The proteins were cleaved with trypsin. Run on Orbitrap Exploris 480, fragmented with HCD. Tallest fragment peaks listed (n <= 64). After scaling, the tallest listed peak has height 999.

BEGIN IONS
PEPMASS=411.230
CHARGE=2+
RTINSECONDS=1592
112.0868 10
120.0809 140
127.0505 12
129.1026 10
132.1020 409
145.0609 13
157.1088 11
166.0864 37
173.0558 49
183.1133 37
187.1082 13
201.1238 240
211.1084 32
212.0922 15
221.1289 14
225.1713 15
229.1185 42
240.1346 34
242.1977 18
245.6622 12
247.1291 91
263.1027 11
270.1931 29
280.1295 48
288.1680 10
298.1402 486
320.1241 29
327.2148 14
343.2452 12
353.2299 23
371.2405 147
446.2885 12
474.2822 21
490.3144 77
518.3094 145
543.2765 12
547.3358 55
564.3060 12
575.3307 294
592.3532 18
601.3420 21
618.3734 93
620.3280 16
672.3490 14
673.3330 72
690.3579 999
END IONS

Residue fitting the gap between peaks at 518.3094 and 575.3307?
The gap comes to 57.0213. The residue that fits is glycine (G), residue mass 57.0215.

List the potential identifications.
RITFGDL [very high]

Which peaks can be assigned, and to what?
132.1020: y1
247.1291: y2
270.1931: b2
371.2405: b3
518.3094: b4
575.3307: b5
288.1680: b5^2
690.3579: b6
229.1185: y2-18
353.2299: b3-18
672.3490: b6-18
673.3330: b6-17
242.1977: a2
343.2452: a3
490.3144: a4
547.3358: a5
145.0609: internal GD-28
173.0558: internal GD
320.1241: internal FGD
112.0868: immonium R-17
120.0809: immonium F

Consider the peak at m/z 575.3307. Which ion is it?
For m/z 575.3307, the assignment is b5: the first 5 residues (RITFG), charge 1+.

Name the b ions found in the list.
b2, b3, b4, b5 and b6.

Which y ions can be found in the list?
y1 and y2.